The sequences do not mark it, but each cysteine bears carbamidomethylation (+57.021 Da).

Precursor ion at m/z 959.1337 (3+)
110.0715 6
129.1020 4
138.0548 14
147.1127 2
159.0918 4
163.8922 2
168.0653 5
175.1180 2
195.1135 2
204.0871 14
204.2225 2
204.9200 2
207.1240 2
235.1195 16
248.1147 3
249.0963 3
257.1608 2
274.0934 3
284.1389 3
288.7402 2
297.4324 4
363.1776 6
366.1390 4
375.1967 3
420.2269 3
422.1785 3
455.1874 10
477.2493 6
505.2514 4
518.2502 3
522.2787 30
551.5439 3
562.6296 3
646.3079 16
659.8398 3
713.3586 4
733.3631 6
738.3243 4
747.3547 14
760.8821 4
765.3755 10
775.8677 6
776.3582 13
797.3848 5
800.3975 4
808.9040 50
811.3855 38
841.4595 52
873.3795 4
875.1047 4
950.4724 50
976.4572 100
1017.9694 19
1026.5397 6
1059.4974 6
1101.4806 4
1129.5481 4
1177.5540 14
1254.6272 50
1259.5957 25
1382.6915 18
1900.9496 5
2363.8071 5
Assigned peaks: 147.1127 [y1 +K]; 420.2269 [y3 +SW]; 477.2493 [y4 +G]; 841.4595 [y8]; 1026.5397 [y11 +GGA]; 1254.6272 [y13 +PM]; 1382.6915 [y15 +GA]; 808.9040 [y17^2 +PH]; 950.4724 [y19^2 +PW]; 1177.5540 [y25^2]; 257.1608 [b2 +KQ]; 522.2787 [b4 +QH]; 976.4572 [b10]; 1259.5957 [b12 +PW]; 747.3547 [b14^2 +PH]; 775.8677 [b15^2 +G]; 811.3855 [b16^2 +A]; 1017.9694 [b21^2]; 129.1020 [y1-18]; 800.3975 [y17-17^2]; 505.2514 [b4-17]; 195.1135 [internal PP]; 207.1240 [internal HP-28]; 235.1195 [internal HP]; 284.1389 [internal PW]; 363.1776 [internal QHP]; 455.1874 [internal PGGGAD]; 518.2502 [internal PWPH]; 646.3079 [internal PWPHGA]; 110.0715 [imm H]; 159.0918 [imm W]
ID: KQQHPGGGADPWPHGAPMGGAPPGLGSWK
Probability: 0.90
PTMs: none; Formula: C129H187N39O35S; Theoretical neutral mass: 2874.3772 Da; Error: +0.7 ppm; Share of listed intensity explained: 79%; Backbone bonds with an ion: 12 of 28; Protein match: Uronyl 2-sulfotransferase (UST, Q9Y2C2); Location: 4-32; Species: Homo sapiens

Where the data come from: The sample was prepared from Homo sapiens. The enzyme used for digestion was trypsin. The method of fragmentation was HCD.